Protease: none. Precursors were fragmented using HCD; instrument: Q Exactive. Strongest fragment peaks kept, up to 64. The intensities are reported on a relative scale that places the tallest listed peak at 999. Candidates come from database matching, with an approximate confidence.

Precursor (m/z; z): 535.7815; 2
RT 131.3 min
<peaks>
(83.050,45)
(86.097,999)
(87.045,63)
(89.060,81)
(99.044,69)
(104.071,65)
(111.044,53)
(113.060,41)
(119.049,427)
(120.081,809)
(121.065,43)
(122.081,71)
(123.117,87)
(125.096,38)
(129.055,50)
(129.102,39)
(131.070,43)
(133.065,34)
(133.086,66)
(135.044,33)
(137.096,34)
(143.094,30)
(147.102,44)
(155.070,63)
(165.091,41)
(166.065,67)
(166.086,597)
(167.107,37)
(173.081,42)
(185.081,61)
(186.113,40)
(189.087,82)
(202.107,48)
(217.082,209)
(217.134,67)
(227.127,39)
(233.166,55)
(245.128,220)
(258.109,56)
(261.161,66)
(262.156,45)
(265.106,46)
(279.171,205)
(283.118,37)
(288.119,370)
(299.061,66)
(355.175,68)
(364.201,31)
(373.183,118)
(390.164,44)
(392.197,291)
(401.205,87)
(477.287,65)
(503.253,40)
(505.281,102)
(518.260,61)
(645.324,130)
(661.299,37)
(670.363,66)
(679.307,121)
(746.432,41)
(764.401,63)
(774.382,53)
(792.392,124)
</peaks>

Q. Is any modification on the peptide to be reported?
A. Nope.

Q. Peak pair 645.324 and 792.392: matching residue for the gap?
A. The step is 147.068; phenylalanine (F) has residue mass 147.068 and matches it.

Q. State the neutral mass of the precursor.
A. The expression (m/z − 1.00728) × 2 evaluates to 1069.548 Da.

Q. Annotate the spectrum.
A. 86.097 -> imm L/I, 120.081 -> imm F, 166.086 -> y1, 288.119 -> b3, 392.197 -> internal PFF, 245.128 -> internal PF, 217.082 -> b2, 279.171 -> y2, 645.324 -> b6, 792.392 -> b7, 505.281 -> internal LPFF, 401.205 -> b4, 189.087 -> a2, 217.134 -> internal PF-CO, 261.161 -> y2-H2O, 670.363 -> y5, 764.401 -> a7, 774.382 -> b7-H2O

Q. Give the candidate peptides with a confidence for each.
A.
1. SEALPFFLF (very strong)

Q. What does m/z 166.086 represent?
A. m/z 166.086 is identified as y1, representing the last residue (F), charge 1+.

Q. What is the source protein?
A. Kynurenine formamidase (AFMID, Q63HM1), residues 85 to 93.